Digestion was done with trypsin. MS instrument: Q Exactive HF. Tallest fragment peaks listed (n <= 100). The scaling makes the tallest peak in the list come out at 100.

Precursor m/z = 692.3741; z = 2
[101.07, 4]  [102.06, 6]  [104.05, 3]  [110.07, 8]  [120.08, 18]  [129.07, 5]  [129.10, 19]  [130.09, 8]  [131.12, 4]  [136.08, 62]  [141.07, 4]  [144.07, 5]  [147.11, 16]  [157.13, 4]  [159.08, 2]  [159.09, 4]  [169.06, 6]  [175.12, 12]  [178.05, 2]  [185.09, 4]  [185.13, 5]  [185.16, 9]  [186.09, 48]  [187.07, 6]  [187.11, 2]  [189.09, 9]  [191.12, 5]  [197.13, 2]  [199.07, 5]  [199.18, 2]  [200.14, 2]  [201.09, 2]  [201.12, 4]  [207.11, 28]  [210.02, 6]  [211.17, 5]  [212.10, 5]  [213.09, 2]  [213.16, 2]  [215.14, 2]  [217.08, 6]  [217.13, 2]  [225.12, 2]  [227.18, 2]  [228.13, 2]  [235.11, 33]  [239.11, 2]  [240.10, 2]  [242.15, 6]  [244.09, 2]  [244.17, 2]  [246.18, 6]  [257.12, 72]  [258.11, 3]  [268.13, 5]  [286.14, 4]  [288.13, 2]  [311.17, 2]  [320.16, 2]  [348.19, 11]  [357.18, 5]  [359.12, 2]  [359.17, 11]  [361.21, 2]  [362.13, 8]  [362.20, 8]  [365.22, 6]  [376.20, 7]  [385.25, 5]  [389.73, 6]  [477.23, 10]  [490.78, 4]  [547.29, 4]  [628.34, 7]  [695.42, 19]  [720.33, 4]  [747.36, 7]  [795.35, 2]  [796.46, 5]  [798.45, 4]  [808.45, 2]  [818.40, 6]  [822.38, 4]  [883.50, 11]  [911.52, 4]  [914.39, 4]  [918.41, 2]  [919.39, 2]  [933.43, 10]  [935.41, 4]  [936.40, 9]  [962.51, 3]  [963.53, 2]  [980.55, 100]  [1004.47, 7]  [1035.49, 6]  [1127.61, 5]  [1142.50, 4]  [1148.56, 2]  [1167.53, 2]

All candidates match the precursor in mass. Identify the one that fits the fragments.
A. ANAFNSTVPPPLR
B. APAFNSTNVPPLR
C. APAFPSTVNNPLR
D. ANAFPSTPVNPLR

Candidate D.

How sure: 99%
Peak identities:
immonium F: 120.08
b2-NH3: 169.06
y1: 175.12
b2: 186.09
b3-H2O: 239.11
b3-NH3: 240.10
b3: 257.12
PST-H2O internal: 268.13
PST internal: 286.14
PVN internal: 311.17
y3: 385.25
y7-H2O++: 389.73
y9++: 490.78
y6: 695.42
y7: 796.46
y8: 883.50
y9-NH3: 963.53
y9: 980.55
y10: 1127.61